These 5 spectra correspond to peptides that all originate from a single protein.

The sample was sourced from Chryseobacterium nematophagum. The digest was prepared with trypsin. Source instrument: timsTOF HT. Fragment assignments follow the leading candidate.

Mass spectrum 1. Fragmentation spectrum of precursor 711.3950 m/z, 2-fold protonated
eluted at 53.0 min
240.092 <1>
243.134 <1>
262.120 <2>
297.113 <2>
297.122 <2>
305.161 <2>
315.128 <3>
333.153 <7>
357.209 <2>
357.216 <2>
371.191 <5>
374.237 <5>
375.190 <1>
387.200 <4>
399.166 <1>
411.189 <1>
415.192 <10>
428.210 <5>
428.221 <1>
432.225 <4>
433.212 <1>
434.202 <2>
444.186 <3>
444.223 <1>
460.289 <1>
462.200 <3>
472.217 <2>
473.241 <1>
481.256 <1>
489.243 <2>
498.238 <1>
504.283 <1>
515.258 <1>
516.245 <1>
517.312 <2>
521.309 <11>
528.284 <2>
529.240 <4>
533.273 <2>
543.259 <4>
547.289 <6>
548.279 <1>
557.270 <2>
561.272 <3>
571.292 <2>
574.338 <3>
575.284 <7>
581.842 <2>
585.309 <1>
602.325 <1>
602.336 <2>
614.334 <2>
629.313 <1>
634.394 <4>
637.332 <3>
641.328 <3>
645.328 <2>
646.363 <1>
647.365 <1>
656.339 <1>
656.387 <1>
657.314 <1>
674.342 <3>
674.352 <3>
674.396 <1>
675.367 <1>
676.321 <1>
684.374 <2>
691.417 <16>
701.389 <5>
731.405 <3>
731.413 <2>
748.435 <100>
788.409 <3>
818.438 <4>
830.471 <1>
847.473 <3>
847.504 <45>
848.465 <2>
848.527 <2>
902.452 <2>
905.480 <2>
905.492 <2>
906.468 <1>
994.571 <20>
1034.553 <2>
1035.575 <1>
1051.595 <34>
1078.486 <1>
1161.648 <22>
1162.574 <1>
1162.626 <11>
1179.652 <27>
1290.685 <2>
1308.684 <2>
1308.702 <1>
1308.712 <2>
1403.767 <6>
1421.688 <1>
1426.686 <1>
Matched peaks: 374.237 -> y3; 521.309 -> y4; 634.394 -> y5; 691.417 -> y6; 748.435 -> y7; 847.504 -> y8; 994.571 -> y9; 1051.595 -> y10; 1179.652 -> y11; 1308.702 -> y12; 243.134 -> b2; 371.191 -> b3; 428.210 -> b4; 575.284 -> b5; 674.352 -> b6; 1162.574 -> b11; 357.216 -> y3-NH3; 504.283 -> y4-NH3; 674.396 -> y6-NH3; 731.405 -> y7-NH3; 830.471 -> y8-NH3; 1034.553 -> y10-NH3; 1162.626 -> y11-NH3; 1290.685 -> y12-H2O; 411.189 -> b4-NH3; 557.270 -> b5-H2O; 656.339 -> b6-H2O; 547.289 -> a5; 262.120 -> internal FN; 297.122 -> internal EQG-H2O; 315.128 -> internal EQG; 432.225 -> internal QGFV; 462.200 -> internal EQGF
Rank 1: IEQGFVGGLFNIK
Confidence: 0.99
Alternative assignments: none

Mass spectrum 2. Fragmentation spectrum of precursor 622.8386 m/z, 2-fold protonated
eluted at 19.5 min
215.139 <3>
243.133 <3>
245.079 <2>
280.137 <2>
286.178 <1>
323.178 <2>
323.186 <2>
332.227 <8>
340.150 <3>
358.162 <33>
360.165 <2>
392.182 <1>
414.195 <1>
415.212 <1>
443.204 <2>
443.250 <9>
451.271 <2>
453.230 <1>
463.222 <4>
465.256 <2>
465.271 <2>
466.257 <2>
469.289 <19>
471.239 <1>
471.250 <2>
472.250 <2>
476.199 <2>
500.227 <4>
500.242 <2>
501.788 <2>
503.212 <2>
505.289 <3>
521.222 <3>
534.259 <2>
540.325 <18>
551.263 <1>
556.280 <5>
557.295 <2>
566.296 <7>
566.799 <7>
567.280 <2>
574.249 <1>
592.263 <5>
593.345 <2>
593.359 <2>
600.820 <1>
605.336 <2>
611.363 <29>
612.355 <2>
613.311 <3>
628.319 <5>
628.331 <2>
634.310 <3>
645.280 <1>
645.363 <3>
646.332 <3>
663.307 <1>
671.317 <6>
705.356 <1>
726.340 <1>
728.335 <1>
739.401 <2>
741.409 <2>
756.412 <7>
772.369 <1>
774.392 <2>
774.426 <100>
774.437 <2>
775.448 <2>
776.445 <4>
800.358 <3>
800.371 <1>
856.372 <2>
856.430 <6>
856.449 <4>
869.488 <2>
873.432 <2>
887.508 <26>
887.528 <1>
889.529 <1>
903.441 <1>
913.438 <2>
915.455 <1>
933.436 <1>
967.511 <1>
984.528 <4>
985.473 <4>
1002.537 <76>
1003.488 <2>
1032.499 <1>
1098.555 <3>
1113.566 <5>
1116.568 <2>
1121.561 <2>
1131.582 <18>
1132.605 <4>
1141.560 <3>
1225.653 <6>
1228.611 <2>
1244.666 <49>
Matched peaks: 332.227 -> y3; 469.289 -> y4; 540.325 -> y5; 611.363 -> y6; 774.426 -> y7; 887.508 -> y8; 1002.537 -> y9; 1131.582 -> y10; 566.296 -> y10 2+; 243.133 -> b2; 358.162 -> b3; 471.239 -> b4; 634.310 -> b5; 705.356 -> b6; 913.438 -> b8; 1098.555 -> b10; 984.528 -> y9-H2O; 1113.566 -> y10-H2O; 557.295 -> y10-H2O 2+; 340.150 -> b3-H2O; 453.230 -> b4-H2O; 215.139 -> a2; 443.250 -> a4; 1244.666 -> precursor; 245.079 -> internal ED; 392.182 -> internal DIY; 443.204 -> internal YAAH; 463.222 -> internal DIYA; 521.222 -> internal EDIY; 566.799 -> y10 2+ iso1
Rank 1: LEDIYAAHGKK
Confidence: 0.99
Alternative assignments: none

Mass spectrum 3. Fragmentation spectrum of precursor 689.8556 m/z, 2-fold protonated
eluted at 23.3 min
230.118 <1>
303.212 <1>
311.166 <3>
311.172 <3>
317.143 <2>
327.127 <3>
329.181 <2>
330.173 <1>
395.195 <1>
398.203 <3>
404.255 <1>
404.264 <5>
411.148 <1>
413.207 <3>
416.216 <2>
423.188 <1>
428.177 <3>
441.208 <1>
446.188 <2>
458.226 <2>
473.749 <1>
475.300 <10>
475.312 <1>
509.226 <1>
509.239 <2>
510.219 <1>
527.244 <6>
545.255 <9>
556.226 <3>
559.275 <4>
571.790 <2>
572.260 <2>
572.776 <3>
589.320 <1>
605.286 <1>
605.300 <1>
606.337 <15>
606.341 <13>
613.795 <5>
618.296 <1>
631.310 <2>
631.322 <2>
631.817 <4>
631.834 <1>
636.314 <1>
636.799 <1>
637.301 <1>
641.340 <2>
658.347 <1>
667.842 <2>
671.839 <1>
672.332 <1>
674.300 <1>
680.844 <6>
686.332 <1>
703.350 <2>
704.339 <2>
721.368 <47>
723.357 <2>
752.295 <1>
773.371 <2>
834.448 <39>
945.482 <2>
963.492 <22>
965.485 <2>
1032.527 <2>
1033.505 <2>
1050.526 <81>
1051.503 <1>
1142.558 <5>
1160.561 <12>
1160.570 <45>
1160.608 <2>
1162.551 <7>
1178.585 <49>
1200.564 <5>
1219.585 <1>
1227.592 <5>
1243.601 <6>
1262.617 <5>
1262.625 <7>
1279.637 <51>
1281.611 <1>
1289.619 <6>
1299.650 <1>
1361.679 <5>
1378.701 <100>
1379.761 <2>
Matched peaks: 303.212 -> y2; 404.264 -> y3; 475.300 -> y4; 606.337 -> y5; 721.368 -> y6; 834.448 -> y7; 963.492 -> y8; 1050.526 -> y9; 1178.585 -> y10; 1279.637 -> y11; 329.181 -> b3; 416.216 -> b4; 545.255 -> b5; 658.347 -> b6; 773.371 -> b7; 589.320 -> y5-NH3; 703.350 -> y6-H2O; 704.339 -> y6-NH3; 945.482 -> y8-H2O; 1032.527 -> y9-H2O; 1033.505 -> y9-NH3; 1160.570 -> y10-H2O; 1262.617 -> y11-NH3; 631.310 -> y11-H2O 2+; 631.817 -> y11-NH3 2+; 311.172 -> b3-H2O; 398.203 -> b4-H2O; 527.244 -> b5-H2O; 680.844 -> precursor-H2O 2+; 1378.701 -> precursor; 446.188 -> internal TQSE; 458.226 -> internal QSEI
Rank 1: VTQSEIDMATKR
Confidence: 0.99
Alternative assignments: none

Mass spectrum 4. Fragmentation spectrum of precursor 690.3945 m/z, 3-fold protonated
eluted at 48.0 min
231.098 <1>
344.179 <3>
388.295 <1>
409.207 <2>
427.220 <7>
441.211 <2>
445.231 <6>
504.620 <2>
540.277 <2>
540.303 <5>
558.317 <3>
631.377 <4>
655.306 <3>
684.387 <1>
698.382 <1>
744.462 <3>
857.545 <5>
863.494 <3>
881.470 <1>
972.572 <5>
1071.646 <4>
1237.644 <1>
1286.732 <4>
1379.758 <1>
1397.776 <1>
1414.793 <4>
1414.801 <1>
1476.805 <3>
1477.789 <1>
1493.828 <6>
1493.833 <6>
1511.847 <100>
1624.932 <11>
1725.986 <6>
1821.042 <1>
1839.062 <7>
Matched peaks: 388.295 -> y3; 631.377 -> y5; 744.462 -> y6; 857.545 -> y7; 972.572 -> y8; 1071.646 -> y9; 1286.732 -> y11; 1414.793 -> y12; 1511.847 -> y13; 1624.932 -> y14; 1725.986 -> y15; 863.494 -> y15 2+; 1839.062 -> y16; 231.098 -> b2; 344.179 -> b3; 445.231 -> b4; 558.317 -> b5; 1397.776 -> y12-NH3; 1493.833 -> y13-H2O; 1821.042 -> y16-H2O; 427.220 -> b4-H2O; 540.303 -> b5-H2O; 684.387 -> precursor-H2O 3+; 441.211 -> internal PQSQ; 540.277 -> internal PQSQV; 655.306 -> internal PQSQVD
Rank 1: TEITIPQSQVDLLNELKK
Confidence: 0.99
Alternative assignments: none

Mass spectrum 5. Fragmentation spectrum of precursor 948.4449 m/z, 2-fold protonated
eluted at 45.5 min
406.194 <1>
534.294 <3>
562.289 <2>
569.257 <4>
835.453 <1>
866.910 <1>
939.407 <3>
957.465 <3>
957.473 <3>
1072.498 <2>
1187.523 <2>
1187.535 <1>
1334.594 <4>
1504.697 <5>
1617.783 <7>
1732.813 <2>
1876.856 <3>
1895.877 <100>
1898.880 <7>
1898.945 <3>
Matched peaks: 406.194 -> y4; 569.257 -> y5; 957.465 -> y8; 1072.498 -> y9; 1187.523 -> y10; 1334.594 -> y11; 1504.697 -> y13; 1617.783 -> y14; 1732.813 -> y15; 866.910 -> y15 2+; 562.289 -> b5; 939.407 -> b8; 534.294 -> a5; 1895.877 -> precursor
Rank 1: YDLGLFDDPYKYGDSK
Confidence: 0.99
Alternative assignments: none

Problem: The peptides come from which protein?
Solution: Periplasmic beta-glucosidase (bglX, A0A3M7L6Z4).

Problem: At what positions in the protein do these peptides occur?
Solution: IEQGFVGGLFNIK (80-92), VTQSEIDMATKR (344-355), YDLGLFDDPYKYGDSK (361-376), LEDIYAAHGKK (474-484), TEITIPQSQVDLLNELKK (527-544).

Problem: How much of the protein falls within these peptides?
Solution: Residues covered: 70; residues in the protein: 775; coverage: 9%.